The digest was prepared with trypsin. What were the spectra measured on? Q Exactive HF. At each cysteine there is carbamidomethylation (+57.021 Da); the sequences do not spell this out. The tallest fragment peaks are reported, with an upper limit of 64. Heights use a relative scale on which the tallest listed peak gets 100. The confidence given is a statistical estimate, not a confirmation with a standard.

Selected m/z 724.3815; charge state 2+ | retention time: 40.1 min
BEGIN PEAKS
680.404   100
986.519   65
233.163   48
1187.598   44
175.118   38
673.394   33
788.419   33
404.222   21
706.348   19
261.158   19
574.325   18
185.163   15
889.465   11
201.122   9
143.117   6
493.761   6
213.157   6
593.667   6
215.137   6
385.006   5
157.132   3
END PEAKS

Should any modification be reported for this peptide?
Yes, list deamidation on N8.

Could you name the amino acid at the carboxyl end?
The residue is arginine (R).

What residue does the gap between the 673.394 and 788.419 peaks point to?
They sit 115.025 apart, and that matches asparagine (N) with deamidation (residue mass 115.027).

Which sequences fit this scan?
FLGGSPTN[Deamidated]VAVAASR
Reliability: 99%

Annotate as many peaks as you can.
y(1)+ 175.118, a(2)+ 233.163, b(2)+ 261.158, y(4)+ 404.222, y(10)++ 493.761, y(6)+ 574.325, y(7)+ 673.394, y(8)+ 788.419, y(9)+ 889.465, y(10)+ 986.519, y(13)+ 1187.598

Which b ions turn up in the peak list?
b2.

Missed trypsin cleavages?
No missed sites.